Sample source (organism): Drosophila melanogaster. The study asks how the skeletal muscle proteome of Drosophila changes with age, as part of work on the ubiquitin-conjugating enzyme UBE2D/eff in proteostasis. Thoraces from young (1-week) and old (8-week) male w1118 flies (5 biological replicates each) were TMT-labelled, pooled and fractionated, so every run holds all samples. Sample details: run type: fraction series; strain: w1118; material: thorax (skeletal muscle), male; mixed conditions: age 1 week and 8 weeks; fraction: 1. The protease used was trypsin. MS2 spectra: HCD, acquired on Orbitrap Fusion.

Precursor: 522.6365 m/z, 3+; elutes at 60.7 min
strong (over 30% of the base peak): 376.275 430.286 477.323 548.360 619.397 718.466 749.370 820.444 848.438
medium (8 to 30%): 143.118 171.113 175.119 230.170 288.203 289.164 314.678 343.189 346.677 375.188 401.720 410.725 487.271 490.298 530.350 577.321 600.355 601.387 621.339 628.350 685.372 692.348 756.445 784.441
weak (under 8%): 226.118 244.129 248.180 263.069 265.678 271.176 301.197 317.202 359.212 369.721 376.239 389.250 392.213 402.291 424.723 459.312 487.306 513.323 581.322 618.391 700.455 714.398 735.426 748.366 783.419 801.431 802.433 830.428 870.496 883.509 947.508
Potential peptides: {"(+229.16)-SIM(+15.99)DGVVAATK(+229.16)": "99%"}
PTMs: a TMT 6/10/11-plex tag on the N-terminus, oxidation on M3 and a TMT 6/10/11-plex tag on K11 | Chemical formula: C62[13C]8H122N14[15N]2O21S | Theoretical neutral mass: 1564.8900 Da | Intensity explained: 74% | Protein's organism: Drosophila melanogaster | Neutral mass: 1564.888 Da
Identified fragments: VA-CO internal = 143.118, VA internal = 171.113, AAT-H2O internal = 226.118, tag ion = 230.170, AAT internal = 244.129, M(+15.99)D internal = 263.069, y3-H2O²⁺ = 265.678, y4-H2O²⁺ = 301.197, b1 = 317.202, y1 = 376.275, a2 = 402.291, b2 = 430.286, y2-H2O = 459.312, y2 = 477.323, b3-CH4SO = 513.323, y3-H2O = 530.350, y3 = 548.360, b3 = 577.321, y4-H2O = 601.387, y4 = 619.397, b4-CH4SO = 628.350, b5-CH4SO = 685.372, b4 = 692.348, y5-H2O = 700.455, y5 = 718.466, b5 = 749.370, b6-CH4SO = 784.441, a6 = 820.444, b6-H2O = 830.428, b6 = 848.438, b7-CH4SO = 883.509, b7 = 947.508